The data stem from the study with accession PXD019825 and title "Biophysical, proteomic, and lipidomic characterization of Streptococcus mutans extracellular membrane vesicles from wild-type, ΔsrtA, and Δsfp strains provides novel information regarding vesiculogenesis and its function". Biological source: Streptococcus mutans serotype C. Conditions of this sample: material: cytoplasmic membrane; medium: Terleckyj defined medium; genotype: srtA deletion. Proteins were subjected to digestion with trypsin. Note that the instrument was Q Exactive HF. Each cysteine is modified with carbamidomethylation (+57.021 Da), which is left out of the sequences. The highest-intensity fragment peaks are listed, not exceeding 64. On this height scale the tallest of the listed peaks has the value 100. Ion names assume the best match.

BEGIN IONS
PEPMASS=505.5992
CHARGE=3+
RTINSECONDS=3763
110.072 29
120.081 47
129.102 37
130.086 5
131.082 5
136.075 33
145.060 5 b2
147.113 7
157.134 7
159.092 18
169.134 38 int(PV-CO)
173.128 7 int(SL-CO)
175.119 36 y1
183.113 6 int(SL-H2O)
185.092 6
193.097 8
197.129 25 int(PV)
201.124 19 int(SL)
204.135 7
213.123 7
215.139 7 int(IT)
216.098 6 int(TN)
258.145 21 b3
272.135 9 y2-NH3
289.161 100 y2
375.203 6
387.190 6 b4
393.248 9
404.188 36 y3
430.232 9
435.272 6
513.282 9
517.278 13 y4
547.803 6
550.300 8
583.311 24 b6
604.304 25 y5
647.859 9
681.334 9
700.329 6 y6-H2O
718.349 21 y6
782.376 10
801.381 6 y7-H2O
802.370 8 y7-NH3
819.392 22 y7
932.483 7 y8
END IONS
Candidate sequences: {"SGLEPVITNSLN(+0.98)NR": "98%"}
PTMs: deamidation on N12
Molecular formula: C63H107N19O24
Calculated mass: 1513.7736 Da
Share of listed intensity explained: 60%
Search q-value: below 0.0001
Protein match: Glucosyltransferase-S (gtfD, P49331)
Species: Streptococcus mutans
Measured neutral mass: 1513.776 Da